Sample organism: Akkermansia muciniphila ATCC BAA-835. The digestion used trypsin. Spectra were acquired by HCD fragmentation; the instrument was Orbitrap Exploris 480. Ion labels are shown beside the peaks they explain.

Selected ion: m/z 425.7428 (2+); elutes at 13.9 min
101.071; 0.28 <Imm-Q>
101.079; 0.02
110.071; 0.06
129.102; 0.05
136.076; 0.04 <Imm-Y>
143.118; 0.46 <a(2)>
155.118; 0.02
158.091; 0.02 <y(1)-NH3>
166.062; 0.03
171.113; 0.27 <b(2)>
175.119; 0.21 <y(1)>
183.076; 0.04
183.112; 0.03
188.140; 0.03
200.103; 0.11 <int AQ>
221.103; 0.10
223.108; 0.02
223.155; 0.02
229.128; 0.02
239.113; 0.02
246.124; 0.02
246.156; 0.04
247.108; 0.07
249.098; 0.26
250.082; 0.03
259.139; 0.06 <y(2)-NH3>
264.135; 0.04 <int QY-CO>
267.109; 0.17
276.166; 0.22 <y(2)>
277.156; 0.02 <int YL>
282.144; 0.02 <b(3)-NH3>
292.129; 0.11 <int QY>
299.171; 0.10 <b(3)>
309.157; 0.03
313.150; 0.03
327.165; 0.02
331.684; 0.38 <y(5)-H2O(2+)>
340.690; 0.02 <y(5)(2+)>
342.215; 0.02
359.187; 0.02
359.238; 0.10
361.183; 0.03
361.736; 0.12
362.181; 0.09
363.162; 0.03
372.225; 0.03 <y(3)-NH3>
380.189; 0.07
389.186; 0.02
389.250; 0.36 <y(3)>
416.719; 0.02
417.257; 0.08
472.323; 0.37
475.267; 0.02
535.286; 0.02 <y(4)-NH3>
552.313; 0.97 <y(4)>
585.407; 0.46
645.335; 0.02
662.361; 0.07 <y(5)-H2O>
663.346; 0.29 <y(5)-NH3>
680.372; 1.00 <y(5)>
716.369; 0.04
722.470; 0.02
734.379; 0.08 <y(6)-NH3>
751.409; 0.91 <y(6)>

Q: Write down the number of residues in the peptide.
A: Peptide length = 7 residues.

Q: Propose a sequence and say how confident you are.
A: VAQYLTR
Confidence: almost certain
Probably mixed in: EHILLAR (2+, m/z 426.26): y(2) = 246.156, b(2) = 267.109, y(3) = 359.238, b(3) = 380.189, y(4) = 472.323, y(5) = 585.407, y(6) = 722.470